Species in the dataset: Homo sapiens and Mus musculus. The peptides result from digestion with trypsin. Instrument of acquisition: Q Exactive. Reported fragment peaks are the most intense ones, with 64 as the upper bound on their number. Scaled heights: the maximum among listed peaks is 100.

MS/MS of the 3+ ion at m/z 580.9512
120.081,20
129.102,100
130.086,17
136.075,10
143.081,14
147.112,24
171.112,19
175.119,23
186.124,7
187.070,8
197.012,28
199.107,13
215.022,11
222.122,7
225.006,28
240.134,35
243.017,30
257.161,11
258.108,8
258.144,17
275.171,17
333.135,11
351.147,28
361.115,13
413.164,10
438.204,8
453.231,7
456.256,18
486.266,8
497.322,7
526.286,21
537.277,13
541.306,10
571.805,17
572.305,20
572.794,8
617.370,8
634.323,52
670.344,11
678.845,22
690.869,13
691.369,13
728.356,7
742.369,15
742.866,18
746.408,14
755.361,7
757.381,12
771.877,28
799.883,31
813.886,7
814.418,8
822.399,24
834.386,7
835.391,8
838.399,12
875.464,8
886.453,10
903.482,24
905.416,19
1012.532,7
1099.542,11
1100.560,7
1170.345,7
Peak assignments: 143.081: b2; 175.119: y1; 258.108: b3; 361.115: b4; 456.256: y4; 526.286: y9++; 634.323: y11++; 690.869: y12++; 691.369: y12++ isotope; 742.369: y13++; 742.866: y13++ isotope; 799.883: y14++
Best match: AADCISEPVNREPPSR, probability 0.99
Mods: none
Formula: C71H117N23O26S
Calculated monoisotopic mass: 1739.8261 Da
Error: +3.3 ppm
Bond coverage: 7 of 15
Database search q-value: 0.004
Observed mass: 1739.832 Da
Order taken from the database: S6-E7, P8-E12, P13-S15